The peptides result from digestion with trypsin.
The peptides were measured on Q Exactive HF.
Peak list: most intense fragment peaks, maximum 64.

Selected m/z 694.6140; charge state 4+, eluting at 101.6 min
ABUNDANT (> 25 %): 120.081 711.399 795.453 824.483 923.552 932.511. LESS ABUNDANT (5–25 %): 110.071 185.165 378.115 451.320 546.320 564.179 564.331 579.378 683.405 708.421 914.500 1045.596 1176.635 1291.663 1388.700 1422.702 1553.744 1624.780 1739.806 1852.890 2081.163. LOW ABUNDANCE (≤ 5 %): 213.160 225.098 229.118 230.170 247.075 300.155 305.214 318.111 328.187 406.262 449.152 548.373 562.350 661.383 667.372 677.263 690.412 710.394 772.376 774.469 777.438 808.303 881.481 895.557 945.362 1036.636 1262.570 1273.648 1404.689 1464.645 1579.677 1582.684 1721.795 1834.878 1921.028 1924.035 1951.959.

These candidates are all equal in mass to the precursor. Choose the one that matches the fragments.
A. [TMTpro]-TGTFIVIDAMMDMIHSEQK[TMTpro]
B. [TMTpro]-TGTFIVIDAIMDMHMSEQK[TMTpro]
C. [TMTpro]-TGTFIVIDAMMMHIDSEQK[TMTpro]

A.

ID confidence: 0.99
Assigned peaks:
y1	451.320
y2	579.378
y3	708.421
y4	795.453
y5	932.511
y6	1045.596
y7	1176.635
y8	1291.663
y9	1422.702
y10	1553.744
y11	1624.780
y12	1739.806
y13	1852.890
y14	1951.959
b1	406.262
b3	564.331
b4	711.399
b5	824.483
b6	923.552
b7	1036.636
y2-NH3	562.350
y3-H2O	690.412
y4-H2O	777.438
y5-H2O	914.500
y8-H2O	1273.648
y9-H2O	1404.689
y12-H2O	1721.795
y13-H2O	1834.878
b3-H2O	546.320
a4	683.405
a6	895.557
int(IV-CO)	185.165
int(IV)	213.160
int(HS)	225.098
int(ID)	229.118
int(MD)	247.075
int(IDA)	300.155
int(DAM)	318.111
int(VID)	328.187
int(MMD)	378.115
int(DAMM)	449.152
immonium H	110.071
immonium F	120.081
cleaved tag	305.214